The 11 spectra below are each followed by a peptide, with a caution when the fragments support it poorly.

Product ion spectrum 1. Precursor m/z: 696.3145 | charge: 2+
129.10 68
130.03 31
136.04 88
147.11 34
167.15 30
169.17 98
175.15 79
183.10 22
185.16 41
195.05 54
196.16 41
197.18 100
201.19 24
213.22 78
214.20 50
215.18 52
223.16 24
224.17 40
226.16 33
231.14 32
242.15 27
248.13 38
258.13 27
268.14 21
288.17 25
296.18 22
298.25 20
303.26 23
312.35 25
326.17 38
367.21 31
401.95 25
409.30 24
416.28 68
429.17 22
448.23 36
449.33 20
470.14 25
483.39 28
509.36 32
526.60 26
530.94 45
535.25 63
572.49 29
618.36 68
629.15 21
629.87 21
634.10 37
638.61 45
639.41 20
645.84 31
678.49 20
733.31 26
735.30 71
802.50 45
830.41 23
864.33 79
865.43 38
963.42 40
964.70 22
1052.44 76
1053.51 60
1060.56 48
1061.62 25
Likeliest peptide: QLSYS[Phospho]DSDLKR
Conf.: 98%
Peaks accounted for:
129.10 68 unknown
130.03 31 unknown
136.04 88 imm(Y)
147.11 34 unknown
167.15 30 unknown
169.17 98 unknown
175.15 79 y1
183.10 22 unknown
185.16 41 unknown
195.05 54 unknown
196.16 41 unknown
197.18 100 unknown
201.19 24 unknown
213.22 78 unknown
214.20 50 unknown
215.18 52 unknown
223.16 24 unknown
224.17 40 b2-H2O
226.16 33 unknown
231.14 32 unknown
242.15 27 b2
248.13 38 unknown
258.13 27 unknown
268.14 21 unknown
288.17 25 unknown
296.18 22 unknown
298.25 20 unknown
303.26 23 y2
312.35 25 unknown
326.17 38 unknown
367.21 31 y6++
401.95 25 y7-H3PO4++
409.30 24 unknown
416.28 68 y3
429.17 22 unknown
448.23 36 unknown
449.33 20 unknown
470.14 25 unknown
483.39 28 y8-H3PO4++
509.36 32 unknown
526.60 26 unknown
530.94 45 unknown
535.25 63 unknown
572.49 29 unknown
618.36 68 y5
629.15 21 unknown
629.87 21 unknown
634.10 37 unknown
638.61 45 unknown
639.41 20 unknown
645.84 31 unknown
678.49 20 unknown
733.31 26 y6
735.30 71 unknown
802.50 45 y7-H3PO4
830.41 23 unknown
864.33 79 unknown
865.43 38 unknown
963.42 40 unknown
964.70 22 unknown
1052.44 76 y9-H3PO4
1053.51 60 y9-H3PO4 iso1
1060.56 48 unknown
1061.62 25 unknown

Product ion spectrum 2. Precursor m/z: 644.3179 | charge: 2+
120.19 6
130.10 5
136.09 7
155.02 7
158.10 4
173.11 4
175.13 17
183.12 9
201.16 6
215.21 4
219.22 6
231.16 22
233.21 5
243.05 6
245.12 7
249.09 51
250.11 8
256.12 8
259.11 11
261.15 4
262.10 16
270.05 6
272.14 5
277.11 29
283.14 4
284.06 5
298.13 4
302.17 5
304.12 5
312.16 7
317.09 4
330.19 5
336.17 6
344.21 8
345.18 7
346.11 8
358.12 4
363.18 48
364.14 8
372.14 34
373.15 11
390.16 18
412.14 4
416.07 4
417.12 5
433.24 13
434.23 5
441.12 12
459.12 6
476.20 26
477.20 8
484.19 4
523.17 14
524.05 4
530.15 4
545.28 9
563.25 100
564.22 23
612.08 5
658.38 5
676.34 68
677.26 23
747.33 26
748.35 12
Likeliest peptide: KSTS[Phospho]GALSTISR
Conf.: 50%
Next best: KS[Phospho]TSGALSTISR [35%]; KST[Phospho]SGALSTISR [15%]
Peaks accounted for, taking the likeliest candidate:
120.19 6 unknown
130.10 5 unknown
136.09 7 unknown
155.02 7 unknown
158.10 4 y1-NH3
173.11 4 unknown
175.13 17 y1
183.12 9 unknown
201.16 6 unknown
215.21 4 unknown
219.22 6 unknown
231.16 22 unknown
233.21 5 unknown
243.05 6 unknown
245.12 7 y2-NH3
249.09 51 unknown
250.11 8 unknown
256.12 8 unknown
259.11 11 unknown
261.15 4 unknown
262.10 16 y2
270.05 6 unknown
272.14 5 unknown
277.11 29 unknown
283.14 4 unknown
284.06 5 unknown
298.13 4 unknown
302.17 5 unknown
304.12 5 unknown
312.16 7 unknown
317.09 4 b3
330.19 5 unknown
336.17 6 unknown
344.21 8 unknown
345.18 7 unknown
346.11 8 unknown
358.12 4 unknown
363.18 48 b7++
364.14 8 unknown
372.14 34 unknown
373.15 11 unknown
390.16 18 unknown
412.14 4 unknown
416.07 4 unknown
417.12 5 unknown
433.24 13 unknown
434.23 5 unknown
441.12 12 unknown
459.12 6 unknown
476.20 26 y4
477.20 8 y4 iso1
484.19 4 b4
523.17 14 b5-H2O
524.05 4 unknown
530.15 4 unknown
545.28 9 y5-H2O
563.25 100 y5
564.22 23 y5 iso1
612.08 5 unknown
658.38 5 y6-H2O
676.34 68 y6
677.26 23 y6 iso1
747.33 26 y7
748.35 12 y7 iso1

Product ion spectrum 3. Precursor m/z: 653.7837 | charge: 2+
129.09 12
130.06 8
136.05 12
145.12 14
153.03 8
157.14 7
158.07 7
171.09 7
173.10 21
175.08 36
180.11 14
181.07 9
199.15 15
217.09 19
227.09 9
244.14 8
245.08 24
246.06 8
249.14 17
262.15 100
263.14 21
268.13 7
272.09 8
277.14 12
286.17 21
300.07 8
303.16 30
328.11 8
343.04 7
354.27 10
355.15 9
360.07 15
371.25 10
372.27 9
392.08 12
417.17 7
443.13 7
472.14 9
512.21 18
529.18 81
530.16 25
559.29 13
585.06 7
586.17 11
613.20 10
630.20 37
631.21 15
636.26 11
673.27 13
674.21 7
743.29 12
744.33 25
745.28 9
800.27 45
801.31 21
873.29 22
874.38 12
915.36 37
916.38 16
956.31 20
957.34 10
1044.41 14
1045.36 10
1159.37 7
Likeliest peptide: unknown

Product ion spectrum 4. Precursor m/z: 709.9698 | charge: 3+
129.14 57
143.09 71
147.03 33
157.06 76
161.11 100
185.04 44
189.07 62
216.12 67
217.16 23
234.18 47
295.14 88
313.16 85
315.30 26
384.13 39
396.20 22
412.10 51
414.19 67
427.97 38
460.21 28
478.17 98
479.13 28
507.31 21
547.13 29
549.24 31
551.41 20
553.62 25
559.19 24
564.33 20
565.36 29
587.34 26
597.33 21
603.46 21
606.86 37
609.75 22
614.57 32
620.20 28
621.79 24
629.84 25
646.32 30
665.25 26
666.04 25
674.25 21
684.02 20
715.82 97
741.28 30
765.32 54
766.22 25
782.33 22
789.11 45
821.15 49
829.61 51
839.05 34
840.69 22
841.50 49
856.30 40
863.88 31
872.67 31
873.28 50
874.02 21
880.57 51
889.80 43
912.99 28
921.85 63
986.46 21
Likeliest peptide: STPSQVTSEEKDGHS[Phospho]PM[Oxidation]SK
Conf.: 98%
Peaks accounted for:
129.14 57 y1-H2O
143.09 71 unknown
147.03 33 y1
157.06 76 unknown
161.11 100 a2
185.04 44 unknown
189.07 62 b2
216.12 67 unknown
217.16 23 unknown
234.18 47 y2
295.14 88 unknown
313.16 85 unknown
315.30 26 unknown
384.13 39 unknown
396.20 22 unknown
412.10 51 unknown
414.19 67 unknown
427.97 38 unknown
460.21 28 y4-H2O
478.17 98 y4
479.13 28 y4 iso1
507.31 21 unknown
547.13 29 y5-H3PO4
549.24 31 unknown
551.41 20 unknown
553.62 25 unknown
559.19 24 unknown
564.33 20 unknown
565.36 29 unknown
587.34 26 unknown
597.33 21 y10-H2O++
603.46 21 unknown
606.86 37 unknown
609.75 22 unknown
614.57 32 unknown
620.20 28 unknown
621.79 24 y11-H3PO4++
629.84 25 unknown
646.32 30 unknown
665.25 26 unknown
666.04 25 unknown
674.25 21 b13++
684.02 20 unknown
715.82 97 unknown
741.28 30 y7-H3PO4
765.32 54 unknown
766.22 25 unknown
782.33 22 y6
789.11 45 unknown
821.15 49 unknown
829.61 51 unknown
839.05 34 y7
840.69 22 unknown
841.50 49 unknown
856.30 40 y8-H3PO4
863.88 31 unknown
872.67 31 unknown
873.28 50 unknown
874.02 21 unknown
880.57 51 unknown
889.80 43 unknown
912.99 28 y16-H2O++
921.85 63 y16++
986.46 21 unknown

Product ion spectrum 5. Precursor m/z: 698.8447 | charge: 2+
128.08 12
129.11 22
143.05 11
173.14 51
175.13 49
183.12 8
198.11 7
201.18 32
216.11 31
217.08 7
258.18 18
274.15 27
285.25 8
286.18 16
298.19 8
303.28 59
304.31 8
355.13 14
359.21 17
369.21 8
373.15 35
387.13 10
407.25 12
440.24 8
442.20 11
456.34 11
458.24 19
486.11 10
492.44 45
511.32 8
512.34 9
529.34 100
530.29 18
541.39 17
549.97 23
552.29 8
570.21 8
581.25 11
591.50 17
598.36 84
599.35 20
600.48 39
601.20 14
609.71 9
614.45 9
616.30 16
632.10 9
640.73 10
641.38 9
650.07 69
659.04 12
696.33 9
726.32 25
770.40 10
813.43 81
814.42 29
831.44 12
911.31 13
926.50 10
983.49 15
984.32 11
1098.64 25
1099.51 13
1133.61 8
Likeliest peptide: VTDGISKS[Phospho]PEKR
Conf.: 90%
Next best: VTDGIS[Phospho]KSPEKR [10%]
Peaks accounted for, taking the likeliest candidate:
128.08 12 unknown
129.11 22 unknown
143.05 11 unknown
173.14 51 a2
175.13 49 y1
183.12 8 b2-H2O
198.11 7 unknown
201.18 32 b2
216.11 31 unknown
217.08 7 unknown
258.18 18 unknown
274.15 27 unknown
285.25 8 y2-H2O
286.18 16 y2-NH3
298.19 8 b3-H2O
303.28 59 y2
304.31 8 unknown
355.13 14 b4-H2O
359.21 17 unknown
369.21 8 unknown
373.15 35 b4
387.13 10 unknown
407.25 12 y7-H3PO4++
440.24 8 unknown
442.20 11 unknown
456.34 11 y7++
458.24 19 a5
486.11 10 unknown
492.44 45 y9-H3PO4++
511.32 8 y4-H2O
512.34 9 y4-NH3
529.34 100 y4
530.29 18 y4 iso1
541.39 17 y9++
549.97 23 y10-H3PO4++
552.29 8 unknown
570.21 8 unknown
581.25 11 unknown
591.50 17 unknown
598.36 84 y5-H3PO4
599.35 20 y5-H3PO4 iso1
600.48 39 y11-H3PO4++
601.20 14 unknown
609.71 9 unknown
614.45 9 unknown
616.30 16 unknown
632.10 9 unknown
640.73 10 unknown
641.38 9 unknown
650.07 69 parent-H3PO4++
659.04 12 unknown
696.33 9 y5
726.32 25 unknown
770.40 10 b8-H3PO4
813.43 81 y7-H3PO4
814.42 29 y7-H3PO4 iso1
831.44 12 unknown
911.31 13 unknown
926.50 10 y8-H3PO4
983.49 15 unknown
984.32 11 unknown
1098.64 25 y10-H3PO4
1099.51 13 y10-H3PO4 iso1
1133.61 8 unknown

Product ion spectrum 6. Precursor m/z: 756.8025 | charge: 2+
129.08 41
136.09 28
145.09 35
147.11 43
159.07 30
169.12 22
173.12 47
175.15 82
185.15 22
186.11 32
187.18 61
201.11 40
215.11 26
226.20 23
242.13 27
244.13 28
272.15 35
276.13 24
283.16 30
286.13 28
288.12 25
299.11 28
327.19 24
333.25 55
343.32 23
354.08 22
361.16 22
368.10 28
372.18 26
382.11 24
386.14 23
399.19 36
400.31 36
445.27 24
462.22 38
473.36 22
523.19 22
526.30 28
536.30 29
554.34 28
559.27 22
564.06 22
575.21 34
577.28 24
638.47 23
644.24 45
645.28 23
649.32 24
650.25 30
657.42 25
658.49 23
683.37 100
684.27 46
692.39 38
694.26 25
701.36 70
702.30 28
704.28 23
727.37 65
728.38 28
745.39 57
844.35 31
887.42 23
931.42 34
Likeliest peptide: TAS[Phospho]GSSVTS[Phospho]LEGTR
Conf.: 30%
Next best: TASGS[Phospho]SVTS[Phospho]LEGTR [15%]; TAS[Phospho]GSSVT[Phospho]SLEGTR [15%]; TASGSS[Phospho]VTS[Phospho]LEGTR [10%]
Peaks accounted for, taking the likeliest candidate:
129.08 41 unknown
136.09 28 unknown
145.09 35 a2
147.11 43 unknown
159.07 30 unknown
169.12 22 unknown
173.12 47 b2
175.15 82 y1
185.15 22 unknown
186.11 32 unknown
187.18 61 unknown
201.11 40 unknown
215.11 26 unknown
226.20 23 unknown
242.13 27 b3-H3PO4
244.13 28 unknown
272.15 35 unknown
276.13 24 y2
283.16 30 unknown
286.13 28 unknown
288.12 25 unknown
299.11 28 b4-H3PO4
327.19 24 unknown
333.25 55 y3
343.32 23 unknown
354.08 22 unknown
361.16 22 unknown
368.10 28 unknown
372.18 26 unknown
382.11 24 unknown
386.14 23 b5-H3PO4
399.19 36 unknown
400.31 36 unknown
445.27 24 y4-NH3
462.22 38 y4
473.36 22 b6-H3PO4
523.19 22 unknown
526.30 28 unknown
536.30 29 unknown
554.34 28 unknown
559.27 22 unknown
564.06 22 unknown
575.21 34 y5
577.28 24 unknown
638.47 23 unknown
644.24 45 unknown
645.28 23 unknown
649.32 24 unknown
650.25 30 unknown
657.42 25 y13-H3PO4++
658.49 23 unknown
683.37 100 unknown
684.27 46 unknown
692.39 38 unknown
694.26 25 unknown
701.36 70 unknown
702.30 28 unknown
704.28 23 unknown
727.37 65 unknown
728.38 28 unknown
745.39 57 y7-H3PO4
844.35 31 unknown
887.42 23 unknown
931.42 34 y9-H3PO4

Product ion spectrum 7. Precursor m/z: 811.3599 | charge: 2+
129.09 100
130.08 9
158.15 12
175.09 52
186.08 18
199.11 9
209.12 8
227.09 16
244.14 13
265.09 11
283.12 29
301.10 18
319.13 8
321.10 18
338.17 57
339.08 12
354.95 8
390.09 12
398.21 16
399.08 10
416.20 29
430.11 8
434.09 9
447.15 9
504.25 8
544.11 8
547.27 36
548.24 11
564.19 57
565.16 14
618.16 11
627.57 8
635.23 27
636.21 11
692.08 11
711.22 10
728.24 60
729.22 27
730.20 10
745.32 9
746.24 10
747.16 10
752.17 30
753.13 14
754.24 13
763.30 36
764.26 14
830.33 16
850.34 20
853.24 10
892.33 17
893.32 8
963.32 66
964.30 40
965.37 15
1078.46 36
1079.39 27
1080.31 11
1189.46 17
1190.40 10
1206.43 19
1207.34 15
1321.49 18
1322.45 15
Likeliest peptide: unknown

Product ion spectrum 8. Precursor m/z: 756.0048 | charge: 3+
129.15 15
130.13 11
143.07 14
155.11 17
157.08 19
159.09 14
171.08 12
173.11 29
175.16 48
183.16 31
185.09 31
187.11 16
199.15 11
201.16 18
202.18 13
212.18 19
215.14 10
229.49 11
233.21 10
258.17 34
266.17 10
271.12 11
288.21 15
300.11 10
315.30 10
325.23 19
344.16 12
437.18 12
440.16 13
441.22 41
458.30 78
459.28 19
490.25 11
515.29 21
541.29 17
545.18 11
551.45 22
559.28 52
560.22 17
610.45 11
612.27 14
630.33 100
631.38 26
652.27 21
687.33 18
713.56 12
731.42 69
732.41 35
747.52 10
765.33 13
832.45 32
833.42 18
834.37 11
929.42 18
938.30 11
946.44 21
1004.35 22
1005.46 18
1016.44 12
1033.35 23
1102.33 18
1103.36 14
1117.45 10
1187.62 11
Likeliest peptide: EAGLS[Phospho]QSHDDLSNTTATPSVR
Conf.: 70%
Next best: EAGLSQS[Phospho]HDDLSNTTATPSVR [25%]
Peaks accounted for, taking the likeliest candidate:
129.15 15 unknown
130.13 11 unknown
143.07 14 unknown
155.11 17 unknown
157.08 19 y1-H2O
159.09 14 unknown
171.08 12 unknown
173.11 29 a2
175.16 48 y1
183.16 31 b2-H2O
185.09 31 unknown
187.11 16 unknown
199.15 11 unknown
201.16 18 b2
202.18 13 unknown
212.18 19 unknown
215.14 10 unknown
229.49 11 unknown
233.21 10 unknown
258.17 34 b3
266.17 10 unknown
271.12 11 unknown
288.21 15 unknown
300.11 10 unknown
315.30 10 unknown
325.23 19 unknown
344.16 12 y3-NH3
437.18 12 unknown
440.16 13 unknown
441.22 41 y4-NH3
458.30 78 y4
459.28 19 y4 iso1
490.25 11 unknown
515.29 21 unknown
541.29 17 y5-H2O
545.18 11 unknown
551.45 22 unknown
559.28 52 y5
560.22 17 y5 iso1
610.45 11 unknown
612.27 14 unknown
630.33 100 y6
631.38 26 unknown
652.27 21 unknown
687.33 18 unknown
713.56 12 unknown
731.42 69 y7
732.41 35 y7 iso1
747.52 10 unknown
765.33 13 unknown
832.45 32 y8
833.42 18 y8 iso1
834.37 11 unknown
929.42 18 y9-NH3
938.30 11 unknown
946.44 21 y9
1004.35 22 unknown
1005.46 18 unknown
1016.44 12 unknown
1033.35 23 unknown
1102.33 18 unknown
1103.36 14 unknown
1117.45 10 unknown
1187.62 11 unknown

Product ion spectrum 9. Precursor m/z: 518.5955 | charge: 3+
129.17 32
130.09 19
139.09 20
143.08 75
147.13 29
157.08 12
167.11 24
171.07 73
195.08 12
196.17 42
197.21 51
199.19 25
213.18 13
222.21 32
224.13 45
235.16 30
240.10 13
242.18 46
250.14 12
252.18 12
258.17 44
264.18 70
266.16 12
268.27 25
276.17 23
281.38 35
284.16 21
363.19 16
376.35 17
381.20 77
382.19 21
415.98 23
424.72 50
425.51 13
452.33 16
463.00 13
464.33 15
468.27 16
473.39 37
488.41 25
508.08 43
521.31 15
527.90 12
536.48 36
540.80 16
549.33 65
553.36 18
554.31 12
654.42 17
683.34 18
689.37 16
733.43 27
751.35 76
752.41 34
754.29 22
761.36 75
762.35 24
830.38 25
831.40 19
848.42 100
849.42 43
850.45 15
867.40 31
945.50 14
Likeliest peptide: AAVVTS[Phospho]PPPTTAPHK
Conf.: 95%
Peaks accounted for:
129.17 32 y1-H2O
130.09 19 unknown
139.09 20 unknown
143.08 75 b2
147.13 29 y1
157.08 12 unknown
167.11 24 unknown
171.07 73 unknown
195.08 12 unknown
196.17 42 unknown
197.21 51 unknown
199.19 25 unknown
213.18 13 unknown
222.21 32 unknown
224.13 45 b3-H2O
235.16 30 unknown
240.10 13 unknown
242.18 46 b3
250.14 12 unknown
252.18 12 unknown
258.17 44 unknown
264.18 70 unknown
266.16 12 y2-H2O
268.27 25 unknown
276.17 23 unknown
281.38 35 unknown
284.16 21 y2
363.19 16 y3-H2O
376.35 17 y7++
381.20 77 y3
382.19 21 y3 iso1
415.98 23 unknown
424.72 50 y8++
425.51 13 unknown
452.33 16 y4 or b10-H3PO4++
463.00 13 unknown
464.33 15 unknown
468.27 16 unknown
473.39 37 y9++
488.41 25 unknown
508.08 43 unknown
521.31 15 unknown
527.90 12 unknown
536.48 36 unknown
540.80 16 unknown
549.33 65 unknown
553.36 18 y5
554.31 12 unknown
654.42 17 y6
683.34 18 unknown
689.37 16 unknown
733.43 27 unknown
751.35 76 y7
752.41 34 y7 iso1
754.29 22 unknown
761.36 75 unknown
762.35 24 unknown
830.38 25 unknown
831.40 19 unknown
848.42 100 y8
849.42 43 y8 iso1
850.45 15 unknown
867.40 31 unknown
945.50 14 y9

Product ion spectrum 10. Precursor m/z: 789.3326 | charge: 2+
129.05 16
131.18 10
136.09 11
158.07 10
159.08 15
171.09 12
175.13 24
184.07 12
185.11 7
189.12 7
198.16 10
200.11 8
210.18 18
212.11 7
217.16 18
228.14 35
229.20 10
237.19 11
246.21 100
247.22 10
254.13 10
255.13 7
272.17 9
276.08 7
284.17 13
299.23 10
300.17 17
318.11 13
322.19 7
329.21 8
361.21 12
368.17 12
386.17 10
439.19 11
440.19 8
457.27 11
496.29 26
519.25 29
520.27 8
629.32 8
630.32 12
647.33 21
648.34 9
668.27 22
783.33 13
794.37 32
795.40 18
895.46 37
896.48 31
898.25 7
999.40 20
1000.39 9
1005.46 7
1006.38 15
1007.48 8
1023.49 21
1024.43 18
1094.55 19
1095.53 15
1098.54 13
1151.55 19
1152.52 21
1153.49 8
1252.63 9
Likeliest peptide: SAS[Phospho]TGAQTFQSADAR
Conf.: 90%
Next best: S[Phospho]ASTGAQTFQSADAR [5%]
Peaks accounted for, taking the likeliest candidate:
129.05 16 unknown
131.18 10 a2
136.09 11 unknown
158.07 10 y1-NH3
159.08 15 b2
171.09 12 unknown
175.13 24 y1
184.07 12 unknown
185.11 7 unknown
189.12 7 unknown
198.16 10 unknown
200.11 8 unknown
210.18 18 unknown
212.11 7 unknown
217.16 18 unknown
228.14 35 b3-H3PO4 or y2-H2O
229.20 10 unknown
237.19 11 unknown
246.21 100 y2
247.22 10 unknown
254.13 10 unknown
255.13 7 unknown
272.17 9 unknown
276.08 7 unknown
284.17 13 unknown
299.23 10 unknown
300.17 17 unknown
318.11 13 unknown
322.19 7 unknown
329.21 8 b4-H3PO4
361.21 12 y3
368.17 12 unknown
386.17 10 b5-H3PO4
439.19 11 unknown
440.19 8 unknown
457.27 11 b6-H3PO4
496.29 26 unknown
519.25 29 y5
520.27 8 y5 iso1
629.32 8 y6-H2O
630.32 12 y6-NH3
647.33 21 y6
648.34 9 y6 iso1
668.27 22 unknown
783.33 13 unknown
794.37 32 y7
795.40 18 y7 iso1
895.46 37 y8
896.48 31 unknown
898.25 7 unknown
999.40 20 unknown
1000.39 9 unknown
1005.46 7 y9-H2O
1006.38 15 unknown
1007.48 8 unknown
1023.49 21 y9
1024.43 18 unknown
1094.55 19 y10
1095.53 15 y10 iso1
1098.54 13 unknown
1151.55 19 y11
1152.52 21 unknown
1153.49 8 unknown
1252.63 9 y12

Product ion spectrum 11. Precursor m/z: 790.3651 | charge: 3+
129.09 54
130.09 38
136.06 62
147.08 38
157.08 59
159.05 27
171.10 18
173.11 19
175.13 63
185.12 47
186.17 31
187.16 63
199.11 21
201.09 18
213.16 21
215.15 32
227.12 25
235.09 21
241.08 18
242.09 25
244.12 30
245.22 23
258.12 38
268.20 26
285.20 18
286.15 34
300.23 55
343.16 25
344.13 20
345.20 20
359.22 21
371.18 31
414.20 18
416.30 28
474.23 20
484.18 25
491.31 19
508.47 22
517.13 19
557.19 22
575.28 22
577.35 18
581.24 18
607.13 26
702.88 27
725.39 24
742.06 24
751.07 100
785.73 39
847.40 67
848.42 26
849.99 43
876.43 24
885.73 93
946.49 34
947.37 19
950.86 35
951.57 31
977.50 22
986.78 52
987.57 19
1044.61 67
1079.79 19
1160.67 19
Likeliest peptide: LADAMAES[Phospho]PSRDVVGSGTELQR
Conf.: 95%
Peaks accounted for:
129.09 54 unknown
130.09 38 unknown
136.06 62 unknown
147.08 38 unknown
157.08 59 a2 or y1-H2O
159.05 27 unknown
171.10 18 unknown
173.11 19 unknown
175.13 63 y1
185.12 47 b2
186.17 31 unknown
187.16 63 unknown
199.11 21 unknown
201.09 18 unknown
213.16 21 unknown
215.15 32 unknown
227.12 25 unknown
235.09 21 unknown
241.08 18 unknown
242.09 25 unknown
244.12 30 unknown
245.22 23 unknown
258.12 38 unknown
268.20 26 unknown
285.20 18 y2-H2O
286.15 34 y2-NH3
300.23 55 b3
343.16 25 unknown
344.13 20 unknown
345.20 20 unknown
359.22 21 unknown
371.18 31 b4
414.20 18 unknown
416.30 28 y3
474.23 20 a5 or y9++
484.18 25 b5-H2O
491.31 19 unknown
508.47 22 unknown
517.13 19 unknown
557.19 22 unknown
575.28 22 unknown
577.35 18 unknown
581.24 18 y11++
607.13 26 unknown
702.88 27 unknown
725.39 24 unknown
742.06 24 unknown
751.07 100 y14++
785.73 39 unknown
847.40 67 y8
848.42 26 y8 iso1
849.99 43 y16-H3PO4++
876.43 24 unknown
885.73 93 unknown
946.49 34 y9
947.37 19 y9 iso1
950.86 35 unknown
951.57 31 unknown
977.50 22 b19++
986.78 52 unknown
987.57 19 unknown
1044.61 67 unknown
1079.79 19 y21-H3PO4++
1160.67 19 y11

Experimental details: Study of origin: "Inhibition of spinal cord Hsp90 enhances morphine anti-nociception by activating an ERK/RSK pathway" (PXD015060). Derived from Mus musculus. Instrument | Orbitrap Fusion Lumos. MS2 resolution: low (0.5 m/z tolerance).